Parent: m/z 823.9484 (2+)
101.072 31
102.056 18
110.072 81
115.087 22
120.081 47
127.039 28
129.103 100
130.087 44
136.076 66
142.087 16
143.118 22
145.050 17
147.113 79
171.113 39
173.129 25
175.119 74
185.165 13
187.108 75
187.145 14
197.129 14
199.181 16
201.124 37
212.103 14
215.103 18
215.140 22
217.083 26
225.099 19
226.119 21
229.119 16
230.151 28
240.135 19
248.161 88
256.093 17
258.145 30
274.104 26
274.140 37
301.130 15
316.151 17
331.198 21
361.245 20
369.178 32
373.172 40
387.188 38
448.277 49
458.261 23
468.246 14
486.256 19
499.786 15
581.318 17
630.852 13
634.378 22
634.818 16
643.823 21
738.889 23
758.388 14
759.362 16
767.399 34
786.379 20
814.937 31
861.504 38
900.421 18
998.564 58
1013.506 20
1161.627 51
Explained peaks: 147.11 [y1 +K], 248.16 [y2 +T], 361.25 [y3 +L], 448.28 [y4 +S], 634.38 [y5 +K(cm)], 861.50 [y7 +NL], 998.56 [y8 +H], 499.79 [y8^2+], 1161.63 [y9 +Y], 581.32 [y9^2+], 630.85 [y10^2+ +V], 738.89 [y12^2+ +SE], 767.40 [y13^2+ +G], 171.11 [b2 +IG], 258.15 [b3 +S], 387.19 [b4 +E], 486.26 [b5 +V], 786.38 [b7 +YH], 900.42 [b8 +N], 1013.51 [b9 +L], 643.82 [b11^2+ +K(cm)S], 129.10 [y1-18], 130.09 [y1-17], 758.39 [y13-18^2+], 240.14 [b3-18], 369.18 [b4-18], 468.25 [b5-18], 634.82 [b11-18^2+], 143.12 [a2], 230.15 [a3], 458.26 [a5], 814.94 [parent-18^2+], 173.13 [int(SL-28)], 187.15 [int(LT-28)], 197.13 [int(LT-18)], 201.12 [int(SL)], 215.14 [int(LT)], 217.08 [int(SE)], 229.12 [int(EV)], 256.09 [int(GSE-18)], 274.10 [int(GSE)], 274.14 [int(K(cm)S)], 301.13 [int(YH)], 316.15 [int(SEV)], 373.17 [int(GSEV)], 102.06 [Imm-E], 110.07 [Imm-H], 136.08 [Imm-Y]
Proposed peptides:
  IGSEVYHNLK(cm)SLTK, 75%
  something else, 25%
Observed mass: 1645.882 Da

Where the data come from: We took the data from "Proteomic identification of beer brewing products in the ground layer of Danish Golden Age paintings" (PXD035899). Conditions of this sample: material: painting ground layer (canvas). Proteins were digested with trypsin. Fragment spectra were generated by HCD and measured on Q Exactive HF.